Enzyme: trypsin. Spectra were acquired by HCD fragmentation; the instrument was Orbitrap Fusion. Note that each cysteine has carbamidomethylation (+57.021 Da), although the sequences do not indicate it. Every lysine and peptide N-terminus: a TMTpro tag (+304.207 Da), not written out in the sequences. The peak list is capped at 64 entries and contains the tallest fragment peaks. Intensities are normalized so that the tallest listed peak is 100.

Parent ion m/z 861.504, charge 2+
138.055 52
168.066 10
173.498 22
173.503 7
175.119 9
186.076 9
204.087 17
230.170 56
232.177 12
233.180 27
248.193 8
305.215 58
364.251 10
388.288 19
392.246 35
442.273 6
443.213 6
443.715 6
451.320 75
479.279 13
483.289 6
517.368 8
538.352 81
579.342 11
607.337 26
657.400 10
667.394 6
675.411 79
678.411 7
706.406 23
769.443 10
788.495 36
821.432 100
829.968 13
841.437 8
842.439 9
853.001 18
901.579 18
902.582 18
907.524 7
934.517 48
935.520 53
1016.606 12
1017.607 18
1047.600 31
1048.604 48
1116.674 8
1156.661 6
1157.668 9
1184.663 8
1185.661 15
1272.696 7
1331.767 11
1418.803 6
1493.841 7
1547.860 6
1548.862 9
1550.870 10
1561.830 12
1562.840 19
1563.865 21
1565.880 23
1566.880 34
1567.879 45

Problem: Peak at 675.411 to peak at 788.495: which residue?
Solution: Difference 113.084, in line with leucine or isoleucine (L/I) (residue mass 113.084).

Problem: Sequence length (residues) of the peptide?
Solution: Peptide length = 10 residues.

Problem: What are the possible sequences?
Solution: {"SSQVDILHSK": "99%"}

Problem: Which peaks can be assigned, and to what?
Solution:
intact tag 305.215
a1 364.251
b1 392.246
y1 451.320
b2 479.279
y2 538.352
a3 579.342
b3 607.337
y3-H2O 657.400
y3 675.411
a4 678.411
b4 706.406
y4 788.495
b5 821.432
y5 901.579
y5 iso1 902.582
b6 934.517
b6 iso1 935.520
y6 1016.606
b7 1047.600
a8 1156.661
b8 1184.663

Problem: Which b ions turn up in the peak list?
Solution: b1, b2, b3, b4, b5, b6, b7 and b8.

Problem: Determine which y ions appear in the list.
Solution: y1, y2, y3, y4, y5 and y6.

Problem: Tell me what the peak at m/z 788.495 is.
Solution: For m/z 788.495, the assignment is y4: the last 4 residues (LHSK), charge 1+.

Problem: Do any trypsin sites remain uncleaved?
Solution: No, none.